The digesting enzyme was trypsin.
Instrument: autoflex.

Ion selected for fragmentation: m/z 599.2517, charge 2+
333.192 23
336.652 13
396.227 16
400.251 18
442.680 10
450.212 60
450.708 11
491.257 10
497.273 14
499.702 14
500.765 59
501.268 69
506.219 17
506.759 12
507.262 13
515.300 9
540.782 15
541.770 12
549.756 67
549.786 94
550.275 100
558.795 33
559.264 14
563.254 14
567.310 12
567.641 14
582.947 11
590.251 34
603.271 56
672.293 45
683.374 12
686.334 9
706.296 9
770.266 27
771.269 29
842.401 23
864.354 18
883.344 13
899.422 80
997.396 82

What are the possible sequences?
SLGGIS[Phospho]PSEDR [99%]

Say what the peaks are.
336.652 y6-H3PO4++; 450.212 y9-H3PO4++; 497.273 b6-H3PO4; 506.219 y4; 506.759 y10-H3PO4++; 507.262 y10-H3PO4++ iso1; 550.275 parent-H3PO4++; 590.251 parent-H2O++; 603.271 y5; 672.293 y6-H3PO4; 770.266 y6; 842.401 y8-H3PO4; 883.344 y7; 899.422 y9-H3PO4; 997.396 y9

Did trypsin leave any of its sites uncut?
Missed sites: 0.